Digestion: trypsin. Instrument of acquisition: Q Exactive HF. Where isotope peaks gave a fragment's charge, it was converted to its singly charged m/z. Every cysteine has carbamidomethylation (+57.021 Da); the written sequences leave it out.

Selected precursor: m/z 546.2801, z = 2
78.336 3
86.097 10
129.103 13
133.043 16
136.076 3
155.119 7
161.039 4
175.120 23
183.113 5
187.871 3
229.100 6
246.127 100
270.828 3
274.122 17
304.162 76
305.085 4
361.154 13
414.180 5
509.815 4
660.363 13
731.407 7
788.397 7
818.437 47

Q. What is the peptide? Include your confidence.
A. CLSAIKDER, 99%

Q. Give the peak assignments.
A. 246.127 [a2] | 304.162 [y2] | 818.437 [y7] | 175.120 [y1] | 274.122 [b2] | 133.043 [a1] | 361.154 [b3] | 660.363 [y5] | 86.097 [imm(L/I)] | 788.397 [b7] | 731.407 [y6] | 414.180 [b4-H2O]

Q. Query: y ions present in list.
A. y1, y2, y5, y6 and y7.